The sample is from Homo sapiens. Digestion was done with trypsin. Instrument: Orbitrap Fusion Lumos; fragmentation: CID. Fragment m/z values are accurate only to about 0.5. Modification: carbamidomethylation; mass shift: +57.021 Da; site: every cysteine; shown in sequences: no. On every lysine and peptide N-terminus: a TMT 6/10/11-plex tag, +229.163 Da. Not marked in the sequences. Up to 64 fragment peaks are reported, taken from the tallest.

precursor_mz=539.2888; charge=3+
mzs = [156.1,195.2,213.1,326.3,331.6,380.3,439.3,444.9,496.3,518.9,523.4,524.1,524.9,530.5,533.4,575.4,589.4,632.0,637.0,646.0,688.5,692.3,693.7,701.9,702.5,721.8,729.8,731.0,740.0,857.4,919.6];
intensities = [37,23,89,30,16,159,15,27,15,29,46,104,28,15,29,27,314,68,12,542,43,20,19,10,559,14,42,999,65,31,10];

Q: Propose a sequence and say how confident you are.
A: KGDECELLGH, near certain

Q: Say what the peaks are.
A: 156.1 y_1 | 195.2 y_2-H2O | 213.1 y_2 | 326.3 y_3 | 380.3 b_3^2 | 439.3 y_4 | 444.9 b_4^2 | 533.4 precursor-H2O^3 | 589.4 b_6^2 | 646.0 b_7^2 | 702.5 b_8^2 | 731.0 b_9^2 | 857.4 y_7